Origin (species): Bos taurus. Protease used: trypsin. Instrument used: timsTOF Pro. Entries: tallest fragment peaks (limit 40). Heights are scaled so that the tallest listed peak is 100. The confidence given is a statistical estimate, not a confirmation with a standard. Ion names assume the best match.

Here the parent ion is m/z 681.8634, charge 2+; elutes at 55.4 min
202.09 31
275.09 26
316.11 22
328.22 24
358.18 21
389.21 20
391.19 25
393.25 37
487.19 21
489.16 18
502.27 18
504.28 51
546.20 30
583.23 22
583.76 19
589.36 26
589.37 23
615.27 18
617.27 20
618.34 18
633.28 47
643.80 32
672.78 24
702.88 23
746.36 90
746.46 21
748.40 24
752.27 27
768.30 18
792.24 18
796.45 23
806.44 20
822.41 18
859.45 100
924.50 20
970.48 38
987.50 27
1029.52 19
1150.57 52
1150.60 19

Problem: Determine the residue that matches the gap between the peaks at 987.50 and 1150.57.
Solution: Delta = 163.07; match: tyrosine (Y) (residue mass 163.06).

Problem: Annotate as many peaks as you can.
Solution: y4 = 389.21, y6 +ED = 633.28, y7 +I = 746.36, y8 +I = 859.45, y9 +Q = 987.50, y10 +Y = 1150.57, b4 = 504.28, y6-H2O = 615.27, y9-NH3 = 970.48, internal-EDA = 316.11

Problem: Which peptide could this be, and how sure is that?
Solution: LVYQIIEDAGNK
P(correct): 99%

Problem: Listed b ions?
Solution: b4.

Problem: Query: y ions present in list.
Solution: y4, y6, y7, y8, y9 and y10.